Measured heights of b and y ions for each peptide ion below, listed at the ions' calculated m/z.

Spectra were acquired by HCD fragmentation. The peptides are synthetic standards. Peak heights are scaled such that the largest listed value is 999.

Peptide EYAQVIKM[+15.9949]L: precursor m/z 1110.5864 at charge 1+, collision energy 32
279.137 391 y2
293.113 163 b2
364.150 140 b3
407.232 605 y3
492.209 696 b4
520.316 386 y4
591.277 999 b5
619.385 134 y5
704.361 410 b6
979.492 123 b8

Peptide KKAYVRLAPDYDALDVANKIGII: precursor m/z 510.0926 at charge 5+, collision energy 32
129.102 413 b2++
132.102 452 y1
245.186 31 y2
257.197 74 b2
302.207 14 y3
310.868 8 b8+++
328.234 31 b3
364.737 22 y7++
381.561 17 b10+++
414.271 27 y8++
415.292 26 y4
430.279 21 b7++
465.798 256 b8++
474.258 99 b12+++
491.298 15 b4
497.937 35 b13+++
514.324 15 b9++
543.386 79 y5
571.838 655 b10++
573.974 28 b15+++
590.366 11 b5
653.369 255 b11++
657.429 289 y6
710.883 999 b12++
711.388 771 b19+++
728.466 245 y7
746.401 942 b13++
768.090 68 b21+++
802.943 109 b14++
827.535 27 y8
860.457 373 b15++
909.991 41 b16++
930.588 58 b8
942.562 36 y9
945.510 51 b17++
1002.531 44 b18++

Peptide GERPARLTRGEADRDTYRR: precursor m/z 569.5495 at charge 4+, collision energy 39
175.119 999 y1
187.071 125 b2
298.169 156 y4++
334.185 64 b6++
343.172 188 b3
355.683 87 y5++
408.558 25 b11+++
433.733 103 y6++
441.251 30 b8++
470.580 52 b13+++
491.247 23 y7++
494.283 23 y3
511.262 94 b5
522.613 118 b14+++
526.765 57 y8++
560.956 66 b15+++
595.331 86 y4
612.334 49 b11++
648.993 48 b17+++
701.026 74 b18+++
705.366 171 b13++
783.416 44 b14++